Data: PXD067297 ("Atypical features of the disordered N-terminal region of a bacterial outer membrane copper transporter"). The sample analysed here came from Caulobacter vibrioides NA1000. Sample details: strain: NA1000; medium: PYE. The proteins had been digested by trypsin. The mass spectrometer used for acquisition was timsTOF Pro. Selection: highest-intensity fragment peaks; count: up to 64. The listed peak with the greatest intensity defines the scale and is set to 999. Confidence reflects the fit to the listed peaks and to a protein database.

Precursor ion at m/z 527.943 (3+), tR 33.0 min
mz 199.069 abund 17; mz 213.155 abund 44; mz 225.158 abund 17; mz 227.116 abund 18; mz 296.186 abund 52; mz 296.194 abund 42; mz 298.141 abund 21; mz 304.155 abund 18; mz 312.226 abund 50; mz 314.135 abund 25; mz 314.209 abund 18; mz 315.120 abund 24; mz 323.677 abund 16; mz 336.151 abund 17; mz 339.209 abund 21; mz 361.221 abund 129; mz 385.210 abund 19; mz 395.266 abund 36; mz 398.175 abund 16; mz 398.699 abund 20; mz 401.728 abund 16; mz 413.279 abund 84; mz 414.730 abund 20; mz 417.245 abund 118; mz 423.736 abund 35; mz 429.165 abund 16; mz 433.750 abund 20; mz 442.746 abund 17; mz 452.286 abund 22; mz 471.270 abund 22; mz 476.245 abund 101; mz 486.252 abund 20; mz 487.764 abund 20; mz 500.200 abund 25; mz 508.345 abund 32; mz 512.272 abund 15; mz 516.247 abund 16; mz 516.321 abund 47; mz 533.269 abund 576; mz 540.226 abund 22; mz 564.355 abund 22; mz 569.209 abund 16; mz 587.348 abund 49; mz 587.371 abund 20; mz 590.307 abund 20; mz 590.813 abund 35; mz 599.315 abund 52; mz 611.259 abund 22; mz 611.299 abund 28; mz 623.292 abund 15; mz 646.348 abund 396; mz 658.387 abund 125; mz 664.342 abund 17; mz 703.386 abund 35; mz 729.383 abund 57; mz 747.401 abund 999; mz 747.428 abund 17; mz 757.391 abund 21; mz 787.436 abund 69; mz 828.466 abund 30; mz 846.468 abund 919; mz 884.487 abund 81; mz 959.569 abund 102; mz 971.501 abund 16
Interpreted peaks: y2 (304.155) | y3 (417.245) | y4 (516.321) | y5 (587.348) | y6 (658.387) | y7 (787.436) | y8 (884.487) | y8++ (442.746) | y9 (971.501) | y9++ (486.252) | y11++ (599.315) | b4 (385.210) | b6 (611.299) | y11-H2O++ (590.307)
Leading candidate: VVDAPESPEAAVLER
Assignment confidence: 0.90
Close rivals: n/a
PTMs: none; Share of listed intensity explained: 13%; Bond coverage: 9 of 14; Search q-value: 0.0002; Protein: NADPH-dependent 7-cyano-7-deazaguanine reductase (queF, B8H0X4)